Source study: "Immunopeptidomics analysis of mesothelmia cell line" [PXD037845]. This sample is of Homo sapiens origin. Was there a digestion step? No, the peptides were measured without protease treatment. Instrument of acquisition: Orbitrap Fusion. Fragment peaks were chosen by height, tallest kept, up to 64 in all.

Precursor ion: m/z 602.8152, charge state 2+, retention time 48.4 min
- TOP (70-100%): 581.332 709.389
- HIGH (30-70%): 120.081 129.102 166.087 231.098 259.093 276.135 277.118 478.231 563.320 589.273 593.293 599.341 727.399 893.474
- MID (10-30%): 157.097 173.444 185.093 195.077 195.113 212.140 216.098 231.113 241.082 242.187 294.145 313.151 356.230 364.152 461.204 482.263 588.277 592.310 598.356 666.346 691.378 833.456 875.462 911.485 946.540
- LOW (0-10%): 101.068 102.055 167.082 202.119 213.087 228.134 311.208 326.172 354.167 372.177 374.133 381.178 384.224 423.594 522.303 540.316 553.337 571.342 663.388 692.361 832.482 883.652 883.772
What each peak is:
y1 166.087
y2 294.145
y3 381.178
y4 478.231
y7 833.456
y8 946.540
b2 259.093
b3 372.177
b5 599.341
b6 727.399
b8 911.485
y2-H2O 276.135
y2-NH3 277.118
y3-NH3 364.152
y4-NH3 461.204
y5-H2O 588.277
b2-H2O 241.082
b3-H2O 354.167
b4-H2O 482.263
b5-H2O 581.332
b6-H2O 709.389
b8-H2O 893.474
a1 102.055
a2 231.098
PS-CO internal 157.097
PS-H2O internal 167.082
PS internal 185.093
SQ internal 216.098
VQ internal 228.134
IK internal 242.187
QPS internal 313.151
KVQ internal 356.230
imm. F 120.081
Likeliest peptide: EEIKVQPSQF
Estimated probability: 99%
Elemental formula: C54H85N13O18 | Error: +1.9 ppm | Matched intensity: 68% | From protein: Ferry endosomal RAB5 effector complex subunit 3 (FERRY3, Q9NQ89) | Location: 244-253 | Taxon: Homo sapiens | Observed mass: 1203.616 Da